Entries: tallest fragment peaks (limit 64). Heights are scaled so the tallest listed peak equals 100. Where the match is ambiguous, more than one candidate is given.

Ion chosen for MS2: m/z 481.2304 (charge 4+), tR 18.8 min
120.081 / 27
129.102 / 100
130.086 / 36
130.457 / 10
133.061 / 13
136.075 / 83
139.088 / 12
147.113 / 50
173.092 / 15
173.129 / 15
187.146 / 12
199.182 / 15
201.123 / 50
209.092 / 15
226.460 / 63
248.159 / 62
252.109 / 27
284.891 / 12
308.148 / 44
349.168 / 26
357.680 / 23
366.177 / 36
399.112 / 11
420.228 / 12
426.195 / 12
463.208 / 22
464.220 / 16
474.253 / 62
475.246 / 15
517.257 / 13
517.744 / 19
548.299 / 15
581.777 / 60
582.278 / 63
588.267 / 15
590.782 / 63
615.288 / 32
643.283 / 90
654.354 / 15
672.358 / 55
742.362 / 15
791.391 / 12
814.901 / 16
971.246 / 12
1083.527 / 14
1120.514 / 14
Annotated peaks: y1 +K = 147.113, y2 +T = 248.159, y4 +PE = 474.253, y6 +PT = 672.358, y10 2+ = 590.782, b3 +DIH = 366.177, b5 +NY = 643.283, b6 +V = 742.362, y1-H2O = 129.102, y1-NH3 = 130.086, y6-H2O = 654.354, y7-H2O = 791.391, y9-H2O 2+ = 517.257, y9-NH3 2+ = 517.744, y10-H2O 2+ = 581.777, y10-NH3 2+ = 582.278, a2 = 201.123, a5 = 615.288, int HN = 252.109, Imm-Y = 136.075
ID: DIHNYVEQNHPTPETK
P(correct): 90%
PTMs: none
Molecular formula: C83H124N24O29
Precursor error: -2.1 ppm
Bonds covered: 7 of 15

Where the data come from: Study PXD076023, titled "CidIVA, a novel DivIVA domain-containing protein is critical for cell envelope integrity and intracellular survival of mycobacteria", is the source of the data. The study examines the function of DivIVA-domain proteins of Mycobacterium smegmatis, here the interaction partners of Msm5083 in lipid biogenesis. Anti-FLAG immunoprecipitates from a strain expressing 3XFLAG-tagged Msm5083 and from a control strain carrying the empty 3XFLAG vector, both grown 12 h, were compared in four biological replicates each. Protease for the digest: trypsin. Instrument: orbitrap; fragmentation: HCD.